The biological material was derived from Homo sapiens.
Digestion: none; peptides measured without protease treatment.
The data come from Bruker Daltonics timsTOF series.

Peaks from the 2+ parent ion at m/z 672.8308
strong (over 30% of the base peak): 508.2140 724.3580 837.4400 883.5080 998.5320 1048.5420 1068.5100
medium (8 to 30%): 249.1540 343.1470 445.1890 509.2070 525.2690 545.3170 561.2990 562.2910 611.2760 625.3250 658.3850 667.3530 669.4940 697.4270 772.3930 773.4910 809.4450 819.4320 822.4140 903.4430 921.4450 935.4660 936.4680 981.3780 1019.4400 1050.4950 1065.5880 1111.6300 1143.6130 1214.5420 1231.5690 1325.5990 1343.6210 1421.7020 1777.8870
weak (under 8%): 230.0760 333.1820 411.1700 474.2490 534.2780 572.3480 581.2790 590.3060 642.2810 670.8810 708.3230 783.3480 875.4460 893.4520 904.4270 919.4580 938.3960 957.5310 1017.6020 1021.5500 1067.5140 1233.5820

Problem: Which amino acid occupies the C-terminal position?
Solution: F, phenylalanine.

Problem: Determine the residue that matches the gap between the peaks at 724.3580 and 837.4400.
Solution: Gap of 113.0820 observed, consistent with residue mass 113.0841 for leucine or isoleucine (L/I).

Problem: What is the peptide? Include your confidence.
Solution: {"IYFGKDIPNMF": "99%"}

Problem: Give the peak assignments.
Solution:
* 411.1700 = y3
* 508.2140 = y4
* 921.4450 = y8
* 1068.5100 = y9
* 1231.5690 = y10
* 724.3580 = b6
* 837.4400 = b7
* 1048.5420 = b9
* 590.3060 = b10²⁺
* 903.4430 = y8-H2O
* 904.4270 = y8-NH3
* 1050.4950 = y9-H2O
* 1214.5420 = y10-NH3
* 819.4320 = b7-H2O
* 581.2790 = b10-H2O²⁺
* 249.1540 = a2
* 809.4450 = a7

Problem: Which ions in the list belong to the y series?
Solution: y3, y4, y8, y9 and y10.